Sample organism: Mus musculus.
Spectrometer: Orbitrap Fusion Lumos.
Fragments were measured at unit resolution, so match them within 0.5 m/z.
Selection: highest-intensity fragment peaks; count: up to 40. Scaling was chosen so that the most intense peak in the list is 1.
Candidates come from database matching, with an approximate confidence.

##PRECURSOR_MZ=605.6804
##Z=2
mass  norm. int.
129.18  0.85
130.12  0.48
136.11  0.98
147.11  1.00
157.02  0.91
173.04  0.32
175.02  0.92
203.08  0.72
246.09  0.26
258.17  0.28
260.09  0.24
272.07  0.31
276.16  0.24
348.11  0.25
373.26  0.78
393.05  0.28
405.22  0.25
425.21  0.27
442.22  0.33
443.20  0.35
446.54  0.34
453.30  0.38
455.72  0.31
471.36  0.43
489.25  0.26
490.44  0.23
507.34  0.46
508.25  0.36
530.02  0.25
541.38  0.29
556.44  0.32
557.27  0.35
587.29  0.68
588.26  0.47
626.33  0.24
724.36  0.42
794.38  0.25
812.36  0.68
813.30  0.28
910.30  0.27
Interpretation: SDGES(ph)DS(ph)PEK [99%]
Mods: phosphorylation on S5 and phosphorylation on S7
Elemental formula: C40H65N11O28P2
Monoisotopic mass: 1209.3476 Da
Explained intensity: 39%
Species: Mus musculus
Measured neutral mass: 1209.346 Da
What each peak is: 129.18 [y1-H2O] | 147.11 [y1] | 175.02 [a2] | 203.08 [b2] | 258.17 [y2-H2O] | 260.09 [b3] | 276.16 [y2] | 373.26 [y3] | 442.22 [y4-H3PO4] | 455.72 [y8-H3PO4++] | 556.44 [precursor-H3PO4++] | 724.36 [y6-H3PO4] | 910.30 [y8-H3PO4]